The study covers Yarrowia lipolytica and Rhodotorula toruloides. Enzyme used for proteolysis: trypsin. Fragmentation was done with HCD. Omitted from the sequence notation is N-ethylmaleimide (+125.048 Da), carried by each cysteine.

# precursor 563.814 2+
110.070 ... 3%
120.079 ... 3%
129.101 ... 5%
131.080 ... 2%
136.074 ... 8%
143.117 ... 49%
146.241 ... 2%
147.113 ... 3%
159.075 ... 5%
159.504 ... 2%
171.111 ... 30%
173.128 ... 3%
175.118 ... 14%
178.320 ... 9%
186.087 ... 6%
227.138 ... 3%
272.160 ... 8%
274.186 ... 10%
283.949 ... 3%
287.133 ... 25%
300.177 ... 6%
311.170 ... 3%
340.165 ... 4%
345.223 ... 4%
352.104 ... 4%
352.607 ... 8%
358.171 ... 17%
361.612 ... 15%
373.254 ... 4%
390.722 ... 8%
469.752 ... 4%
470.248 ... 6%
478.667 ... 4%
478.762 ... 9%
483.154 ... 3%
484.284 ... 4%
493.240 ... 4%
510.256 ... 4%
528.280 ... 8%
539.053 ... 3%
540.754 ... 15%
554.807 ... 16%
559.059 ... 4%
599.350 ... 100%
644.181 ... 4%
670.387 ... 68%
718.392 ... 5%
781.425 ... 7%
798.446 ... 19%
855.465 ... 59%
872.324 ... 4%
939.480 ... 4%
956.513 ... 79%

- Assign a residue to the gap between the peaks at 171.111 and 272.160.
  Difference 101.049, in line with threonine (T) (residue mass 101.048).

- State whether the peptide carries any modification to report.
  No, none to report.

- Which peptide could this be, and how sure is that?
  AVTGQAPEVVR, 99%

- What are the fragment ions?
  - y1, 175.118
- y2, 274.186
- y3, 373.254
- y5, 599.350
- y5++, 300.177
- y6, 670.387
- y7, 798.446
- y8, 855.465
- y9, 956.513
- y9++, 478.762
- b2, 171.111
- b3, 272.160
- b6, 528.280
- y4-H2O, 484.284
- y7-NH3, 781.425
- y7-H2O++, 390.722
- y9-NH3, 939.480
- y9-H2O++, 469.752
- y9-NH3++, 470.248
- b4-H2O, 311.170
- a2, 143.117
- prec-H2O++, 554.807
- int(TG-CO), 131.080
- int(TG), 159.075
- int(GQ), 186.087
- int(TGQ), 287.133
- int(TGQA), 358.171

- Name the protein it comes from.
  PCI domain-containing protein (FGENESH: predicted gene_11.246, A0A0K3CJN9, Rhodotorula toruloides), residues 511 to 521; it is shared, with other genes numbering 2.

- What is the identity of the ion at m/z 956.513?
  m/z 956.513 is due to y9, that is, the last 9 residues (TGQAPEVVR), charge 1+.